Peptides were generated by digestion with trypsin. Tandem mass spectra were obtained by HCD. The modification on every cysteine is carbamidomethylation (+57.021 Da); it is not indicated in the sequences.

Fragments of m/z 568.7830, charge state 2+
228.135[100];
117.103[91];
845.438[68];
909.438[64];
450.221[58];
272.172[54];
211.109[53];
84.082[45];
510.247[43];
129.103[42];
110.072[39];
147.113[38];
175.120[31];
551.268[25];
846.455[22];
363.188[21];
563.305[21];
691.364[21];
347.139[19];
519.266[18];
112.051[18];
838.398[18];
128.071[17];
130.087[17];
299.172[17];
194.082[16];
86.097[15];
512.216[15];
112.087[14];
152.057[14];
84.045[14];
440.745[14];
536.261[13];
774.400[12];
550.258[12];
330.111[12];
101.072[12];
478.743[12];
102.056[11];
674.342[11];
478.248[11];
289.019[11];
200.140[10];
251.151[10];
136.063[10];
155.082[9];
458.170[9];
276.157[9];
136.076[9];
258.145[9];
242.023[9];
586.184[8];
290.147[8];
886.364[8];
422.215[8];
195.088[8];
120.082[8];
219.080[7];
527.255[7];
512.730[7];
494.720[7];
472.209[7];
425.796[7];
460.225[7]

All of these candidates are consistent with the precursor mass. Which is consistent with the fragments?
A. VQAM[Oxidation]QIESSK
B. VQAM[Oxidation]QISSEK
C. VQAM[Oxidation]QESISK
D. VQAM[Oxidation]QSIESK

B, namely VQAM[Oxidation]QISSEK.

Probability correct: 99%
Fragment annotation: {"b2": 228.135, "y8-CH4SO": 845.438, "y8": 909.438, "y4": 450.221, "b2-NH3": 211.109, "imm. K-NH3": 84.082, "y9-H2O++": 510.247, "y1-H2O": 129.103, "y1": 147.113, "y3": 363.188, "y5": 563.305, "y6": 691.364, "int(QAM[Oxidation])": 347.139, "y7": 838.398, "y1-NH3": 130.087, "b3": 299.172, "imm. L/I": 86.097, "imm. E-H2O": 84.045, "y7-CH4SO": 774.400, "imm. Q": 101.072, "imm. E": 102.056, "y6-NH3": 674.342, "a2": 200.140, "y2": 276.157, "y2-H2O": 258.145, "int(AM[Oxidation]QI)": 460.225}